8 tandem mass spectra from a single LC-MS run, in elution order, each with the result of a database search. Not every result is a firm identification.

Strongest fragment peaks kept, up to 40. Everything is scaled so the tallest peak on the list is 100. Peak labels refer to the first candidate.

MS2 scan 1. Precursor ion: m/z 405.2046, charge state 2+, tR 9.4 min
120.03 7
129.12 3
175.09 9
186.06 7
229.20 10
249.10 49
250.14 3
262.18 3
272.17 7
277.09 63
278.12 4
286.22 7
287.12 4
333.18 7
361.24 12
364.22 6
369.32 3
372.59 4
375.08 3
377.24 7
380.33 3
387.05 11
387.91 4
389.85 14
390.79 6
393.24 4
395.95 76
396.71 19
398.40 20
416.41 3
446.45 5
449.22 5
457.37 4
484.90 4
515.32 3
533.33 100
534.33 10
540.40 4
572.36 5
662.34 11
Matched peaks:
533.33,y5
395.95,prec-H2O^2+
277.09,b2
249.10,a2
662.34,y6
534.33,y5 13C
333.18,y3
364.22,b3
449.22,a4
129.12,y1-H2O
262.18,y2
515.32,y5-H2O
Call: FESLADK
Posterior probability: 99%
Molecular formula: C36H56N8O13 | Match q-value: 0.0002 | From protein: Heat shock 70 kDa protein, mitochondrial, putative (Tb06.4F7.750, Q585X3) | Observed mass: 808.395 Da

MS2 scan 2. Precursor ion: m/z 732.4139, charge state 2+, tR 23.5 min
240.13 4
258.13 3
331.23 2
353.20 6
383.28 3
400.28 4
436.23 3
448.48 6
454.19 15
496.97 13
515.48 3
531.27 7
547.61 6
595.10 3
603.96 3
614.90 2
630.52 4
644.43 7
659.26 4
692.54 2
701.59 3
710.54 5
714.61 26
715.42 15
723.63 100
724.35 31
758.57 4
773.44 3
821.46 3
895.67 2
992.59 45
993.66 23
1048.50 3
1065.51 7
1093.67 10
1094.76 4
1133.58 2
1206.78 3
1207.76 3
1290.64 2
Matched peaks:
723.63,prec-H2O^2+
992.59,y9
724.35,prec-NH3^2+
993.66,y9 13C
454.19,b4-H2O
496.97,y9^2+
1093.67,y10
531.27,y5
448.48,y8^2+
353.20,b3-H2O
630.52,y6
758.57,y7
240.13,b2-H2O
1094.76,y10 13C
258.13,b2
603.96,y11^2+
1206.78,y11
331.23,y3
1133.58,b10
895.67,y8
Call: EQLTPHQVSLLAK
Posterior probability: 99%
Molecular formula: C65H110N18O20 | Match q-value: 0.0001 | From protein: Uncharacterized protein (Tb05.30H13.670, Q57VB2) | Observed mass: 1462.813 Da

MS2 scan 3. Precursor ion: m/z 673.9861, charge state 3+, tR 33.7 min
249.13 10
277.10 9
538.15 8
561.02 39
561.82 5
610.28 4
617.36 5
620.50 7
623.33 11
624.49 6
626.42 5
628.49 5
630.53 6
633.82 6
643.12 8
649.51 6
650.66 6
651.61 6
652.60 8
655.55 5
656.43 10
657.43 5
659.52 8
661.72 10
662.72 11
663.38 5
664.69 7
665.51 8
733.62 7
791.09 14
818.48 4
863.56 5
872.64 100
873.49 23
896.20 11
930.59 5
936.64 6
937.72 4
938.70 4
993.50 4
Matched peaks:
872.64,y15^2+
791.09,y14^2+
623.33,y5
249.13,a2
277.10,b2
643.12,b11^2+
733.62,y13^2+
Call: YLYDM[Oxidation]TVHGTSLPSTYR
Posterior probability: 90%
Molecular formula: C90H134N22O29S | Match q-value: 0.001 | From protein: Uncharacterized protein (Tb03.27F10.720, Q57WW0) | Observed mass: 2018.936 Da

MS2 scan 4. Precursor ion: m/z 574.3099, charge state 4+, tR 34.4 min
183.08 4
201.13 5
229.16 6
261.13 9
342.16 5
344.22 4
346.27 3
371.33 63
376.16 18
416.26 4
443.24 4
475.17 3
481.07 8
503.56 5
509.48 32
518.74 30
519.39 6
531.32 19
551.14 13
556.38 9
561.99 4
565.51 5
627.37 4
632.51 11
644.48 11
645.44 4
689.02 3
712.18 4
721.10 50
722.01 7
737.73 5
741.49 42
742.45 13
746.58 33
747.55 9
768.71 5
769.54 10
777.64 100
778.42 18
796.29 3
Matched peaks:
777.64,b14^2+ or b7
371.33,y6^2+
721.10,b13^2+
741.49,y6
518.74,b14^3+
531.32,y4
551.14,b15^3+
742.45,y6 13C
644.48,y5
481.07,b13^3+
416.26,y3
645.44,y5 13C
Call: KVHPSDLGDKSEFLPLDLQR
Posterior probability: 90%
Molecular formula: C102H164N28O32 | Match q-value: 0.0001 | From protein: Uncharacterized protein (Tb09.211.0950, Q38E61) | Observed mass: 2293.210 Da

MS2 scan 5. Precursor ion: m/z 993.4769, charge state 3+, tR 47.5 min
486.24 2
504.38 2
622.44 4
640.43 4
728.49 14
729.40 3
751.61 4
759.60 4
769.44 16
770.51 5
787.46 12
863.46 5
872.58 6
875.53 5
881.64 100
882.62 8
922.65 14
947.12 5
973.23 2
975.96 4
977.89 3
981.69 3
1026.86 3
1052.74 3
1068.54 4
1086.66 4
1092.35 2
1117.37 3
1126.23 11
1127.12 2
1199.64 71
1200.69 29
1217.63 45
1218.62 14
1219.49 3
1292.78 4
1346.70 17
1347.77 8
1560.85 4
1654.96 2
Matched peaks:
881.64,y16^2+
1199.64,b11-H2O
1217.63,b11
1218.62,b11 13C
728.49,y6
1126.23,b21^2+
872.58,y16-H2O^2+
875.53,y7
947.12,y17^2+
1086.66,b10
1292.78,y11
1068.54,b10-H2O
1052.74,b20^2+
729.40,y6 13C
Call: AAYQTLHTSLMPPSSTSSENFPEEVVR
Posterior probability: 60%
Observed mass: 2977.409 Da

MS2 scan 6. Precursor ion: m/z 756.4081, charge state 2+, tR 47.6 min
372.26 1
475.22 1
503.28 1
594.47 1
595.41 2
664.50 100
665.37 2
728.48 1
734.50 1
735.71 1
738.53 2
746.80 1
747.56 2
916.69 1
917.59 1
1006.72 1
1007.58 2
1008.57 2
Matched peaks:
664.50,y12^2+
Call: ALPPSDFPENALLK
Posterior probability: 60%
Observed mass: 1510.802 Da

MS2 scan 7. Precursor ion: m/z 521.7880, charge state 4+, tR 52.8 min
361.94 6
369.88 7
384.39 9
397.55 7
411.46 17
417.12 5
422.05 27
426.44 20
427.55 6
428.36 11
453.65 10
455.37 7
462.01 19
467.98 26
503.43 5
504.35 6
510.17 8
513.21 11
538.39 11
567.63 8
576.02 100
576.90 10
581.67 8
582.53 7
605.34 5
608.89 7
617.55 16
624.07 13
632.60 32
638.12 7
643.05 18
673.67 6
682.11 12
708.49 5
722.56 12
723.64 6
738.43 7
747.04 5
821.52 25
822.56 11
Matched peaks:
576.02,y10^2+
632.60,y11^2+
467.98,b9^2+
821.52,b8
426.44,y7^2+
462.01,y8^2+
643.05,y17^3+
411.46,b8^2+
617.55,b12^2+
682.11,y12^2+
722.56,b7
538.39,y4
384.39,y10^3+
369.88,y6^2+
738.43,y6
361.94,b7^2+
723.64,b7 13C
Call: SAIHALEVLNNALSLPHER
Posterior probability: 99%
Molecular formula: C91H150N28O28 | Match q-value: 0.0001 | From protein: Uncharacterized protein (Tb03.27C5.550, Q57ZK7) | Observed mass: 2083.123 Da

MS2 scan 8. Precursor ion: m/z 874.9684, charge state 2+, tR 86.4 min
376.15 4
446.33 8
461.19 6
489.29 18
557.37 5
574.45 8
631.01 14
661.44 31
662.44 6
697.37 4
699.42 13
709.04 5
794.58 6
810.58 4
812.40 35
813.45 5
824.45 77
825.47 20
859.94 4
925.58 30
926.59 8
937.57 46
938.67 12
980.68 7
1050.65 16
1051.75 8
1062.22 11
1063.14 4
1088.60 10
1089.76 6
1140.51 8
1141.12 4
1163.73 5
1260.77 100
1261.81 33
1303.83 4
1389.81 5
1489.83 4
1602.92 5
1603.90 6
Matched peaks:
1260.77,y10
824.45,y6
937.57,y7
812.40,b7
1261.81,y10 13C
661.44,y5
925.58,b8
825.47,y6 13C
489.29,b4
1050.65,y8
631.01,y10^2+
699.42,b6
938.67,y7 13C
1088.60,b9
1051.75,y8 13C
926.59,b8 13C
446.33,y3
574.45,y4
1089.76,b9 13C
794.58,b7-H2O
461.19,a4
1603.90,b13 13C
662.44,y5 13C
1602.92,b13
813.45,b7 13C
1389.81,y11
557.37,y4-NH3
1163.73,y9
1489.83,b12
1303.83,b11
Call: IDMEPLLLYSQWLK
Posterior probability: 99%
Molecular formula: C83H129N17O22S | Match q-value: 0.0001 | From protein: Methyltransferase (Tb11.02.5100, Q384U7) | Observed mass: 1747.922 Da

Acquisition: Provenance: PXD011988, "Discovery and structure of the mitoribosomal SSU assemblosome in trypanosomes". Organism(s): Trypanosoma brucei brucei TREU927. Affinity-purified small subunit assembly intermediate of the Trypanosoma brucei mitochondrial ribosome was analysed by LC-MS/MS to inventory mitoribosomal proteins and maturation factors. The inventory supported a cryo-EM structure. No comparison groups are designed. Reduction (TCEP), alkylation (iodoacetamide), Lys-C and trypsin digestion, Sep-Pak tC18 cleanup; LC-MS/MS on LTQ Orbitrap Elite, 120,000 resolution MS1, ion trap fragmentation. Conditions of this sample: strain: TREU927; material: affinity-purified mitoribosomal small subunit assembly intermediate. The proteins had been digested by trypsin. Mass spectrometer used: LTQ Orbitrap Elite. Low-resolution MS/MS; allow 0.5 m/z on fragment masses.